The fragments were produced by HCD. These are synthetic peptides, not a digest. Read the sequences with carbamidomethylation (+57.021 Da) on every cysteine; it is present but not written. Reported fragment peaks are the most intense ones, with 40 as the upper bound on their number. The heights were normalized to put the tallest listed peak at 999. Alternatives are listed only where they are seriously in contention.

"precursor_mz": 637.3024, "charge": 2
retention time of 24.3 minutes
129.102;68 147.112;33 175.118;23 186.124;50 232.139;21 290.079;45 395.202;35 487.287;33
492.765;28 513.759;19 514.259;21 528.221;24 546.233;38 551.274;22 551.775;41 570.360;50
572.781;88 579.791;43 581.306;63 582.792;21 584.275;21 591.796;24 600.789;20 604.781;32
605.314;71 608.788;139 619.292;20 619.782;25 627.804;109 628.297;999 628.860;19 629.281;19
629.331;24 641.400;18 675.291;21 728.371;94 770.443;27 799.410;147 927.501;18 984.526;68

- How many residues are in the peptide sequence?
  It contains 11 residues.

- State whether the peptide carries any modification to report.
  The answer is no.

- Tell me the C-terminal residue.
  That is arginine (R).

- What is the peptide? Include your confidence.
  1) ECGKAFSVYGR (99%)

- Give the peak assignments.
  175.118,y1+ +R
232.139,y2+ +G
395.202,y3+ +Y
581.306,y5+ +SV
728.371,y6+ +F
799.410,y7+ +A
927.501,y8+ +K
984.526,y9+ +G
492.765,y9++
572.781,y10++ +C
290.079,b2+ +EC
546.233,b5+ +GKA
528.221,b5-H2O+
675.291,b6-H2O+
628.297,precursor-H2O++
186.124,internal GK